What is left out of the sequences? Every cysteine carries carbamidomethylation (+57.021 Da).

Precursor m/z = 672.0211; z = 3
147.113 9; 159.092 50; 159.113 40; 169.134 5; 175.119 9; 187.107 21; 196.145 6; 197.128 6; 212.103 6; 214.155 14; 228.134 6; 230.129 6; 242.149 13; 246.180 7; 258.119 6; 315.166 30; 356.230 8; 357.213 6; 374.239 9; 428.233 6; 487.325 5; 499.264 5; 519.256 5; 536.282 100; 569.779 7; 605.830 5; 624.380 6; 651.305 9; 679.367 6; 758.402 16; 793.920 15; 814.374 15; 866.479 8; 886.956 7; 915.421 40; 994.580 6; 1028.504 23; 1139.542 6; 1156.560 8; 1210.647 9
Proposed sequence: AGIWASAFTDKNQHIQVK 0.99
Chemical formula: C91H140N26O26 | Calculated mass: 2013.0432 Da | Mass error: -0.9 ppm | Explained intensity: 37% | Protein match: Uncharacterized protein (DPMN_153806, A0A9D4FQK8) | Organism: Dreissena polymorpha | Order not shown by the fragments: A1-I3, S6-A7, T9-D10, N12-Q13
Ion assignments: y(1) at 147.11 | immonium W at 159.09 | a(3) at 214.16 | b(3) at 242.15 | y(2) at 246.18 | y(3)-H2O at 356.23 | y(3)-NH3 at 357.21 | y(3) at 374.24 | b(4) at 428.23 | y(4) at 487.33 | b(5) at 499.26 | y(10)++ at 605.83 | y(5) at 624.38 | y(11)++ at 679.37 | y(13)++ at 758.40 | y(14)++ at 793.92 | y(7) at 866.48 | y(15)++ at 886.96 | y(8) at 994.58 | y(10) at 1210.65

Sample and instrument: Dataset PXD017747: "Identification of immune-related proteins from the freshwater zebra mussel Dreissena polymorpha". Organism: Dreissena polymorpha. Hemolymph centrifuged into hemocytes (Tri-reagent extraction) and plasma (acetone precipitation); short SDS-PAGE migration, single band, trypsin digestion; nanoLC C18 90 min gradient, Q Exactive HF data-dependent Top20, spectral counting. The proteins were cleaved with trypsin. Instrument = Q Exactive HF.